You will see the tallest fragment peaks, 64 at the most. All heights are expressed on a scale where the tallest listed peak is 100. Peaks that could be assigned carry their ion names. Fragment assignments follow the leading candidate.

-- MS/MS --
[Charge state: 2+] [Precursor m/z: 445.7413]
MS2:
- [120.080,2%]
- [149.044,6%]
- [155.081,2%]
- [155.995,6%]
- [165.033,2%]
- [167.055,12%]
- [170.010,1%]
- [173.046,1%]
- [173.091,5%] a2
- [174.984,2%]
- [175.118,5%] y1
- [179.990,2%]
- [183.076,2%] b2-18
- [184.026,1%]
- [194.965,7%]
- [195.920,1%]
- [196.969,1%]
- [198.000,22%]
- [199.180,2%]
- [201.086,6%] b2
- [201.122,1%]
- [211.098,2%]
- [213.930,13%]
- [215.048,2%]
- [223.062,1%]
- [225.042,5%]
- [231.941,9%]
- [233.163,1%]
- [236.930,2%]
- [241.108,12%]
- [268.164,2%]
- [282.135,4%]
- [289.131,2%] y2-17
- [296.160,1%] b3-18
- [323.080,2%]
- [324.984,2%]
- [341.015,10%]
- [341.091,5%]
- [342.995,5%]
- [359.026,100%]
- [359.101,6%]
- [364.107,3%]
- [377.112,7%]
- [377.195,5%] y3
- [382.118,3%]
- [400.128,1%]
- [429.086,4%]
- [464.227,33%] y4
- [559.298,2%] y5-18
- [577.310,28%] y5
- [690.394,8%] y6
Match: EAILSAMR
Confidence in the match: 99%
Molecular formula: C37H67N11O12S
Precursor error: -1.2 ppm
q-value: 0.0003

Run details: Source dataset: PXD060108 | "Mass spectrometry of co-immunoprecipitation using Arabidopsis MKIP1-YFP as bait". The biological material was derived from Arabidopsis thaliana. Co-immunoprecipitation with anti-YFP beads coupled to shotgun proteomics was used to identify proteins bound to the plastid protein MKIP1 in Arabidopsis lines expressing MKIP1-YFP, with untransformed wild-type (Col-0) plants as controls. Three independent experiments with multiple replicate plants were analysed separately. Sample details: strain: Col-0; extract: anti-YFP co-immunoprecipitate. Protein cleavage by trypsin. Source instrument: Q Exactive. Fragments with a clear isotope pattern were recalculated as singly charged ions.